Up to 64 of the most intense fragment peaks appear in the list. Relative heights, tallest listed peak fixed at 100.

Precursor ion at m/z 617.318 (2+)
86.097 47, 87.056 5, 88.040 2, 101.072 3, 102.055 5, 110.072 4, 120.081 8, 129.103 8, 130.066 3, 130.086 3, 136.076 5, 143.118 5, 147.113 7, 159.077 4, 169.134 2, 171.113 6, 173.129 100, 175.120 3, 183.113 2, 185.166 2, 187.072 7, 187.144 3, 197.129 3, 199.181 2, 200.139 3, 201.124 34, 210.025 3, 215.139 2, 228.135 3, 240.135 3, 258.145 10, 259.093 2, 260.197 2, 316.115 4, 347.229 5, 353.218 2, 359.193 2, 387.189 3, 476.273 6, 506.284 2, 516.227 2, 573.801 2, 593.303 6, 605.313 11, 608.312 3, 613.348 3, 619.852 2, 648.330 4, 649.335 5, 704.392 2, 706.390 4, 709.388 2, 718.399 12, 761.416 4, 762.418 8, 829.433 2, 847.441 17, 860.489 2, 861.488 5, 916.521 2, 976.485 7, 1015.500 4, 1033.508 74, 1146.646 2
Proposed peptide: SLGEEIQ[Deamidated]ESLK (prob. 99%)
Modifications: deamidation on Q7
Theoretical neutral mass: 1232.6136 Da
Explained intensity: 78%
From protein: Nestin (NES, P48681)
Protein's organism: Homo sapiens
Precursor neutral mass: 1232.621 Da
Stretches of unproven order: none
Interpreted peaks: 147.113 (y(1)), 260.197 (y(2)), 347.229 (y(3)), 476.273 (y(4)), 605.313 (y(5)), 718.399 (y(6)), 847.441 (y(7)), 976.485 (y(8)), 1033.508 (y(9)), 573.801 (y(10)^2), 201.124 (b(2)), 258.145 (b(3)), 387.189 (b(4)), 516.227 (b(5)), 129.103 (y(1)-18), 130.086 (y(1)-17), 829.433 (y(7)-18), 1015.500 (y(9)-18), 183.113 (b(2)-18), 240.135 (b(3)-18), 173.129 (a(2)), 359.193 (a(4)), 608.312 (p-18^2), 143.118 (int LG-28), 159.077 (int GE-28), 171.113 (int LG), 187.072 (int GE), 259.093 (int EE), 316.115 (int GEE), 86.097 (imm L/I), 102.055 (imm E)

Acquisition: Sample origin: Homo sapiens. Sample conditions: material: glioblastoma cell line cells. Fragmentation type: HCD.